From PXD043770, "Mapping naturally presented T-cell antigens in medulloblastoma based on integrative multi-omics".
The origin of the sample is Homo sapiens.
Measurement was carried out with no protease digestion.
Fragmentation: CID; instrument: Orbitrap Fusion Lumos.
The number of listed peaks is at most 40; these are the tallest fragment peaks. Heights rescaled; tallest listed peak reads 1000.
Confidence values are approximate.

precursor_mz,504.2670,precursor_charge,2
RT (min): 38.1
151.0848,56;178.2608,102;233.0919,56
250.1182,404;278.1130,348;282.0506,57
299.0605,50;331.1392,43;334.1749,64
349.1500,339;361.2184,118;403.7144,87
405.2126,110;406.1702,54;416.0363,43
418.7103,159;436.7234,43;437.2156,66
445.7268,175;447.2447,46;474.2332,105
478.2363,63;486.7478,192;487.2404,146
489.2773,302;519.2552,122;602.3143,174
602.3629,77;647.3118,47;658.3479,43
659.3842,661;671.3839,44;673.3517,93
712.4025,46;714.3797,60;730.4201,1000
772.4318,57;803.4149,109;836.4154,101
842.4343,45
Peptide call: NYAGLQRSV
How sure: very high
Next best: none
Mods: none
Molecular formula: C43H70N14O14
Theoretical neutral mass: 1006.5196 Da
Mass error: -0.1 ppm
Share of listed intensity explained: 70%
Bonds covered: 8 of 8
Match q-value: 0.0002
Protein: Beta-glucuronidase (GUSB, P08236)
Protein positions: 210-218
Organism: Homo sapiens
Neutral mass: 1006.519 Da
Order taken from the database: none
Explained peaks:
y3	361.2184
y4	489.2773
y5	602.3629
y6	659.3842
y7	730.4201
y8++	447.2447
b2	278.1130
b3	349.1500
b4	406.1702
b5	519.2552
b6	647.3118
b7	803.4149
b8++	445.7268
y7-H2O	712.4025
b3-H2O	331.1392
b8-H2O++	436.7234
b8-NH3++	437.2156
a2	250.1182
internal-YAGL	405.2126